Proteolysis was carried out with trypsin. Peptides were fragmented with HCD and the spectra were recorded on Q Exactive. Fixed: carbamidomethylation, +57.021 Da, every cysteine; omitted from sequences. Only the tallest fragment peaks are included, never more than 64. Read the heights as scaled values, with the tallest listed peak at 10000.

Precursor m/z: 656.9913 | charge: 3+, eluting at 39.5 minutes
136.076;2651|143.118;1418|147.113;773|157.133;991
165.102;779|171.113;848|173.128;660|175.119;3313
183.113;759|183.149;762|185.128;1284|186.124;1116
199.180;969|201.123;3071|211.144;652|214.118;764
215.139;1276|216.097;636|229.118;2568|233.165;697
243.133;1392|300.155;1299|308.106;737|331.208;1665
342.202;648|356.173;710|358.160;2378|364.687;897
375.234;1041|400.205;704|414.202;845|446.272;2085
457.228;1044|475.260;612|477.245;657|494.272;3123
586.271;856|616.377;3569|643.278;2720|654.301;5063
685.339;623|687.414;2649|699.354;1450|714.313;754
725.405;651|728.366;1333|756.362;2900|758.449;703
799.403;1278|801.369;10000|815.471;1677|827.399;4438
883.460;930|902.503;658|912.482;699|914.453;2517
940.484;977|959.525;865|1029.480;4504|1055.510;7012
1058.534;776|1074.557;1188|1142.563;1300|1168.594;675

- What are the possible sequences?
    GDDRAQLALDIFCYGVR	99%

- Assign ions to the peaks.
  175.12 y1
331.21 y3
494.27 y4
654.30 y5
801.37 y6
914.45 y7
1029.48 y8
1142.56 y9
643.28 b6
756.36 b7
827.40 b8
414.20 b8++
940.48 b9
1055.51 b10
1168.59 b11
477.25 y4-NH3
728.37 a7
799.40 a8
912.48 a9
157.13 int. LA-CO
185.13 int. LA
201.12 int. LD-CO
229.12 int. LD
300.16 int. ALD
308.11 int. FC
342.20 int. LDI
136.08 immonium Y

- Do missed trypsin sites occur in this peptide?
  Missed after R4; count 1.

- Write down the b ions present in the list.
  b6, b7, b8, b9, b10 and b11.

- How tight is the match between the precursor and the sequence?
  The theoretical m/z is 656.9914, which gives an error of -0.1 ppm.

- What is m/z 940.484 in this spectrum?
  What appears at m/z 940.484 is b9, namely the first 9 residues (GDDRAQLAL), charge 1+.